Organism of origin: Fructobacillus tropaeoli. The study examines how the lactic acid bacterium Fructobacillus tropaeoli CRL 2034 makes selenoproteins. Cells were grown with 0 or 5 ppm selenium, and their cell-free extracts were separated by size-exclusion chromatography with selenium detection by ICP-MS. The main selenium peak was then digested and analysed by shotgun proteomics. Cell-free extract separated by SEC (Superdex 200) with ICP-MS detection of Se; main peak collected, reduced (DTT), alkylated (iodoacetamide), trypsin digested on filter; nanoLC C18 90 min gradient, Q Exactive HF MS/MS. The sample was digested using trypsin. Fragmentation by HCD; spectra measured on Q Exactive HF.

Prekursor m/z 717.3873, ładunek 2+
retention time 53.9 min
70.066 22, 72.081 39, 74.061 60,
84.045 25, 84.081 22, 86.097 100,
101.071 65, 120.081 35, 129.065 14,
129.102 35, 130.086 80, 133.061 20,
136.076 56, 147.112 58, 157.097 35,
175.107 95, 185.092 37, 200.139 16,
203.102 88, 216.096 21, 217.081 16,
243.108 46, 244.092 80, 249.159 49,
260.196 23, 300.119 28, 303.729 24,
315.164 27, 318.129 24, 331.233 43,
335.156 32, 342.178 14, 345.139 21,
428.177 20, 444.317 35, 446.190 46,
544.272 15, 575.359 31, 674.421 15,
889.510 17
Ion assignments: y1 (147.11) | y2 (260.20) | y3 (331.23) | y4 (444.32) | y5 (575.36) | y6 (674.42) | y8 (889.51) | b2 (203.10) | b3 (318.13) | b4 (446.19) | y1-H2O (129.10) | y1-NH3 (130.09) | b2-H2O (185.09) | b3-H2O (300.12) | b4-H2O (428.18) | a1 (74.06) | a2 (175.11) | int(SQ) (216.10) | int(TD) (217.08) | int(DQ) (244.09) | int(QVS) (315.16) | int(TDQ) (345.14) | Imm-V (72.08) | Imm-Q-NH3 (84.05) | Imm-K-NH3 (84.08) | Imm-L/I (86.10) | Imm-Q (101.07)
Possible sequences: {"TTDQVSQVMLALK": 0.99}
Chemical formula: C61H108N16O21S | Error: +0.3 ppm | Explained intensity: 75% | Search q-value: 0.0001 | Order not fixed by the main ion series: S6-Q7